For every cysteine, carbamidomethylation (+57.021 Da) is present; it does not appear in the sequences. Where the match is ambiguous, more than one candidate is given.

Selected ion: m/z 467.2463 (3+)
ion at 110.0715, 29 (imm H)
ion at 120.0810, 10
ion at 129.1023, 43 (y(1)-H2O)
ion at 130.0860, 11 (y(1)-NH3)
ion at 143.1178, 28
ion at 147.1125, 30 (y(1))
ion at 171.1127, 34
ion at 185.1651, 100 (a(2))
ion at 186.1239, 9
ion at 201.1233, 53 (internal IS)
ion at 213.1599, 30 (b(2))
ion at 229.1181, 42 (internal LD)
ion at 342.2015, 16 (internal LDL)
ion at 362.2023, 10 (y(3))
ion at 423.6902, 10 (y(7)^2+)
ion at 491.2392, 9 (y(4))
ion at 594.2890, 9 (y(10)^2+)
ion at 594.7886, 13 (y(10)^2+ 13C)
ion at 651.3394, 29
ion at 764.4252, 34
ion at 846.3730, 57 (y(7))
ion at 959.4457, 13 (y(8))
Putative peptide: VLDLISHMESQK
Reliability: 0.85
Could also be: something else, probability 0.15
Modifications: none
Chemical formula: C60H102N16O20S
Share of listed intensity explained: 77%
Neutral mass: 1398.717 Da
Residues the ladder does not order: V1-L2, D3-L4, S6-M8, S10-Q11

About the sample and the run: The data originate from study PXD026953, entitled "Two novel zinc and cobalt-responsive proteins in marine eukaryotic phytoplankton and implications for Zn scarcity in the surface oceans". Digestion: trypsin. Tandem mass spectra were obtained on Q Exactive.